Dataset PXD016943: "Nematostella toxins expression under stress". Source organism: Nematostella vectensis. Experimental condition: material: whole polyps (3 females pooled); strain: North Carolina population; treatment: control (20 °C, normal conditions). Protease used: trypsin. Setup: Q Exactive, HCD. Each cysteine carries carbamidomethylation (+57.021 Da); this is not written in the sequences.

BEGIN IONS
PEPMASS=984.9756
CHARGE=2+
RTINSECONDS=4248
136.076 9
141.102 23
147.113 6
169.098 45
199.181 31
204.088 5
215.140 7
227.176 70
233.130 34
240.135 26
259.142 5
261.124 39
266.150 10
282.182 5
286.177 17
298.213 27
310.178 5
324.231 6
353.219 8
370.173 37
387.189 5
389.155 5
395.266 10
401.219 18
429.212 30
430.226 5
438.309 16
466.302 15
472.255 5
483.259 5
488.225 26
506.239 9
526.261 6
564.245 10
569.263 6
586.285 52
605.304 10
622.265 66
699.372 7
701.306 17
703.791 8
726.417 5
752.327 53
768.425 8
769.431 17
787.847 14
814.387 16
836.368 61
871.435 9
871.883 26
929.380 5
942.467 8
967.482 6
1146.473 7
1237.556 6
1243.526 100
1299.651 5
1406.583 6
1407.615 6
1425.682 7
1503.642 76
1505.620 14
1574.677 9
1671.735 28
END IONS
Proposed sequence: LLAPAPYPGCDLHCQEK
Estimated probability: 99%
Modifications: only the fixed ones
Elemental formula: C86H133N23O26S2
Monoisotopic mass: 1967.9234 Da
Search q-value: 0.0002
Measured neutral mass: 1967.937 Da
Order taken from the database: G9-D11, C14-E16
Peak labels: 147.113 (y1), 564.245 (y4), 701.306 (y5), 814.387 (y6), 1146.473 (y9), 1243.526 (y10), 622.265 (y10++), 1406.583 (y11), 703.791 (y11++), 1503.642 (y12), 752.327 (y12++), 1574.677 (y13), 787.847 (y13++), 1671.735 (y14), 836.368 (y14++), 871.883 (y15++), 227.176 (b2), 298.213 (b3), 395.266 (b4), 466.302 (b5), 726.417 (b7), 387.189 (y3-NH3), 199.181 (a2), 438.309 (a5), 141.102 (AP-CO internal), 169.098 (AP internal), 233.130 (PY-CO internal), 240.135 (APA internal), 261.124 (PY internal), 266.150 (PAP internal), 282.182 (LAP internal), 353.219 (LAPA internal), 429.212 (PAPY internal), 136.076 (immonium Y)